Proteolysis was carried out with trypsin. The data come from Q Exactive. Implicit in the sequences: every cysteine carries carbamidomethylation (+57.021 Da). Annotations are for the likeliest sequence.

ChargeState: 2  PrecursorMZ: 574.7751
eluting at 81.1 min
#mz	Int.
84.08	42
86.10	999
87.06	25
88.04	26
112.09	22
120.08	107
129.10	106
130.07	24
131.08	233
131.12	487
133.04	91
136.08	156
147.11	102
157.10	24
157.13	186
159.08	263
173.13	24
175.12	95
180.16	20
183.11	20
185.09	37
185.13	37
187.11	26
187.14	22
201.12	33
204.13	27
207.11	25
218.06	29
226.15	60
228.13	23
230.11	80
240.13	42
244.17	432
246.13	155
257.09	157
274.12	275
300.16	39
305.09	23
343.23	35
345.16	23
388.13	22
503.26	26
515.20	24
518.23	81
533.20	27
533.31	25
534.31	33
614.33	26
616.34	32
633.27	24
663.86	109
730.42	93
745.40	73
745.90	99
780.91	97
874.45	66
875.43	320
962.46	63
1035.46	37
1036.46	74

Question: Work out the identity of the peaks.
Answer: 86.10 [imm. L/I]; 244.17 [y2]; 875.43 [y8]; 274.12 [b2]; 246.13 [a2]; 129.10 [y1-H2O]; 147.11 [y1]; 133.04 [imm. C(cam)]; 518.23 [y9²⁺]; 226.15 [y2-H2O]; 84.08 [imm. K-NH3]; 1035.46 [y9]; 343.23 [y3]; 616.34 [y5]; 218.06 [int. CG]; 533.20 [b5]; 503.26 [y4]; 88.04 [imm. D]; 515.20 [b5-H2O]; 305.09 [int. CGS]

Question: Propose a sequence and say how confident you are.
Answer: LCGSDLCVPK
Est. probability: 0.99
Not ruled out: n/a

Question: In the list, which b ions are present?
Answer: b2 and b5.

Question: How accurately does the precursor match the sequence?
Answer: The error is -0.8 ppm, given a calculated m/z of 574.7756.